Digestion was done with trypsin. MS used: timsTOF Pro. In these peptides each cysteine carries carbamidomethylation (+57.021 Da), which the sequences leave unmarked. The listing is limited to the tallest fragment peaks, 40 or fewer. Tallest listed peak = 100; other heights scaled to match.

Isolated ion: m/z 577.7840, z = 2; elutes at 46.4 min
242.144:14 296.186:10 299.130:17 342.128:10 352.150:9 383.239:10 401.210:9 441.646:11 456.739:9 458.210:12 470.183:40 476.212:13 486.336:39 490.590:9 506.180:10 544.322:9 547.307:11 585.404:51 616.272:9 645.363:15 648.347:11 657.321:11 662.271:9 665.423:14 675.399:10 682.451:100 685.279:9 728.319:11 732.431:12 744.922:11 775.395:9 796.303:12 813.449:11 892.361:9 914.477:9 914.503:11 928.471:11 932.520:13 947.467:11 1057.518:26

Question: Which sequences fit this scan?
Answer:
  PEDQLYYVK | firm, 98%

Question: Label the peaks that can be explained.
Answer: 342.128: b3, 470.183: b4, 728.319: b6-H2O, 813.449: y6, 892.361: b7-NH3, 928.471: y7, 1057.518: y8

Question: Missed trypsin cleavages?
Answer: No site was missed.

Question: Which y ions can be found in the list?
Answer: y6, y7 and y8.